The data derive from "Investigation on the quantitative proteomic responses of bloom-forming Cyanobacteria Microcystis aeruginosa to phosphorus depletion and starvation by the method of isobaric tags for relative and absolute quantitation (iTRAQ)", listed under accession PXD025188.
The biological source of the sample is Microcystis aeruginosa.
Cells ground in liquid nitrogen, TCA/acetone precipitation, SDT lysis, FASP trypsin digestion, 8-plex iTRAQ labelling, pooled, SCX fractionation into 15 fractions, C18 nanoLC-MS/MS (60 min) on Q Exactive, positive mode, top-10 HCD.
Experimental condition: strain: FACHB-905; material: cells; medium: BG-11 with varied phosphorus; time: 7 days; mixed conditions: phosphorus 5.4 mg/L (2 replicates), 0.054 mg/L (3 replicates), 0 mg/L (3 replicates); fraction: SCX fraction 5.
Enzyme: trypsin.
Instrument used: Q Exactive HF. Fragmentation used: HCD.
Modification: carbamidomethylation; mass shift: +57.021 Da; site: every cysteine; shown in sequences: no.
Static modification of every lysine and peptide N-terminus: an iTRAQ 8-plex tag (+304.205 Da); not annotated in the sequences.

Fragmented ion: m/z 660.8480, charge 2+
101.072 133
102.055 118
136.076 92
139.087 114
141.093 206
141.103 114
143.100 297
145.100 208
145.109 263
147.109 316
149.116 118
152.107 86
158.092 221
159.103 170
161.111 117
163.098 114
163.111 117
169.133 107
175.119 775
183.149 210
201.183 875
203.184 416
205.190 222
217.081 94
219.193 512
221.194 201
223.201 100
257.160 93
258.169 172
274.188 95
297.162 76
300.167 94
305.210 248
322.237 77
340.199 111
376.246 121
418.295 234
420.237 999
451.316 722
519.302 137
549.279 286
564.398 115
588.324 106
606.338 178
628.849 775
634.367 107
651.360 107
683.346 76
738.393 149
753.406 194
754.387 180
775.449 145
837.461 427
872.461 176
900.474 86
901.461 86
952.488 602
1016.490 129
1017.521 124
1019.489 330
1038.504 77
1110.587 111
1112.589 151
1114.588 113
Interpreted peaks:
y1: 175.12
y2: 274.19
y7: 901.46
b1: 420.24
b2: 519.30
b3: 606.34
b4: 753.41
b5: 900.47
y1-NH3: 158.09
y2-NH3: 257.16
y5-CH4SO: 651.36
y6-CH4SO: 738.39
y7-CH4SO: 837.46
b3-H2O: 588.32
p-CH4SO^2: 628.85
intact tag: 305.21
ID: DVSFFM(ox)VR (secure, 99%)
PTMs: oxidation on M6; Molecular formula: C53[13C]7H93N14[15N]O16S; Monoisotopic mass: 1319.6851 Da; Precursor error: -2.7 ppm; Cleavages seen: 7 of 7; Protein: Peptide methionine sulfoxide reductase MsrB (msrB, B0JRU5); Residues: 85-92; Protein's organism: Microcystis aeruginosa